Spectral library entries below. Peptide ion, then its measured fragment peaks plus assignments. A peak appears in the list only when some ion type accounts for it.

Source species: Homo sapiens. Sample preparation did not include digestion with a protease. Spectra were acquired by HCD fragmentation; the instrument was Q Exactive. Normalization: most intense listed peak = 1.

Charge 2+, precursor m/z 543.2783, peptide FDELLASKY
peak 120.080 / 1.000 (imm(F))
peak 136.075 / 0.140 (imm(Y))
peak 182.081 / 0.127 (y1)
peak 235.107 / 0.264 (a2)
peak 263.102 / 0.363 (b2)
peak 287.171 / 0.073 (internal ASK)
peak 310.176 / 0.121 (y2)
peak 358.161 / 0.096 (internal DEL)
peak 392.145 / 0.359 (b3)
peak 397.207 / 0.149 (y3)
peak 468.244 / 0.221 (y4)
peak 477.235 / 0.048 (a4)
peak 505.228 / 0.093 (b4)
peak 805.441 / 0.040 (y7-H2O)
peak 823.455 / 0.197 (y7)
peak 938.480 / 0.136 (y8)
Confidence in the match: very high